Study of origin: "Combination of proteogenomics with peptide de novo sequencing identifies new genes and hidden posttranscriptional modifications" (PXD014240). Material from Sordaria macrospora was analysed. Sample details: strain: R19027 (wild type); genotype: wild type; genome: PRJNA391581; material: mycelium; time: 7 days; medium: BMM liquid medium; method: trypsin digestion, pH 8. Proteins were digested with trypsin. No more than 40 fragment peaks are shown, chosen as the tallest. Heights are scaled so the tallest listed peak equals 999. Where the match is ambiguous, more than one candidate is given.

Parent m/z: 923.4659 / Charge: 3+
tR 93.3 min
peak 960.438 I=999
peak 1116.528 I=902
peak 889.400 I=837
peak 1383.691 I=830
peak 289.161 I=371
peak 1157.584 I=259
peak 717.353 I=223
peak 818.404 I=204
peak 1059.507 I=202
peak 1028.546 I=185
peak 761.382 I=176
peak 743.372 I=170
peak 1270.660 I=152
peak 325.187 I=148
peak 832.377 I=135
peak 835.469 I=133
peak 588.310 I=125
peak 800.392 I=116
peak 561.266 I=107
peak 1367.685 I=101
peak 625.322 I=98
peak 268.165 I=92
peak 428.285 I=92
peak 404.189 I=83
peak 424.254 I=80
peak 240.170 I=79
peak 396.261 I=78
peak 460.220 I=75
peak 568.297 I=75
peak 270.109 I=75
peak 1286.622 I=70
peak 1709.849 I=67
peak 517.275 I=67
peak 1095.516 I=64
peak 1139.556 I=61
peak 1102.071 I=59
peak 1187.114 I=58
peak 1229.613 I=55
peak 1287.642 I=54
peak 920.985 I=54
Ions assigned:
ion	m/z
int LGP	268.165
int DPG	270.109
y(2)	289.161
int PGLG	325.187
y(3)	404.189
int PGLGV	424.254
int PSFQ	460.220
y(4)	517.275
b(5)	561.266
int PLELD	568.297
y(5)	588.310
y(6)	717.353
b(7)-H2O	743.372
b(7)	761.382
b(8)-H2O	800.392
b(8)	818.404
y(7)	832.377
y(8)	889.400
y(9)	960.438
b(10)	1028.546
y(10)	1059.507
y(11)	1116.528
b(11)	1157.584
y(12)	1229.613
b(12)	1270.660
y(13)	1286.622
b(13)-H2O	1367.685
y(14)	1383.691
ID: TPSFQSLGPLELDPGLGVAGDEALDNR (firm, 99%)
Modifications: none
Monoisotopic mass: 2767.3665 Da
Cleavages seen: 19 of 26
From protein: Glucose-methanol-choline oxidoreductase N-terminal domain-containing protein (SMACR_09243, A0A8S8ZPN5)
Observed mass: 2767.376 Da